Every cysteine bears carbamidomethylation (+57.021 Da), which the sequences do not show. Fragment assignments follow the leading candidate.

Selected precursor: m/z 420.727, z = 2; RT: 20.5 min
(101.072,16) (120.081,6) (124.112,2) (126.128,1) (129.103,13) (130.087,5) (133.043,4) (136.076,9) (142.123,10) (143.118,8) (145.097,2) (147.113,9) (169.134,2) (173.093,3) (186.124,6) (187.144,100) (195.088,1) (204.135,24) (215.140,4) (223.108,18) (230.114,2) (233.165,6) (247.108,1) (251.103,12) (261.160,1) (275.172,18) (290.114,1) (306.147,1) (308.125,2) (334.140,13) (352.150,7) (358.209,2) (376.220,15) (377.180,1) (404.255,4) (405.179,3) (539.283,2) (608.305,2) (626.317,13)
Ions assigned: y1 +K at 147.113, y2 +G at 204.135, y3 +A at 275.172, y4 +T at 376.220, y5 +Y at 539.283, y6 +S at 626.317, b2 +TI at 215.140, y1-H2O at 129.103, y1-NH3 at 130.087, y2-H2O at 186.124, y4-H2O at 358.209, y6-H2O at 608.305, a2 at 187.144, internal-TA-CO at 145.097, internal-TA at 173.093, internal-SY-CO at 223.108, internal-TAG at 230.114, internal-SY at 251.103, internal-SYT-H2O at 334.140, internal-SYT at 352.150, immonium Y at 136.076
Best candidate: TISYTAGK
Confidence in the match: 0.99
Elemental formula: C37H61N9O13
Theoretical neutral mass: 839.4389 Da
Bond coverage: 6 of 7
Measured neutral mass: 839.439 Da

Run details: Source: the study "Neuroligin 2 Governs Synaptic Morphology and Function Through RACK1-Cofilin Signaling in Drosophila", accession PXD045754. This one is from Drosophila melanogaster. The study asks how Drosophila Neuroligin 2 (DNlg2) controls F-actin assembly at the neuromuscular junction. Mass spectrometry was used to find DNlg2-interacting proteins. One experiment used GFP-Trap pull-down of EGFP-tagged DNlg2 against a GFP-only control. The other used GST pull-downs of the extracellular and intracellular DNlg2 fragments incubated with adult fly head lysate. Sample details: extract: affinity pull-down. Proteins were subjected to digestion with trypsin. Fragmentation was carried out by HCD, with Q Exactive as the instrument.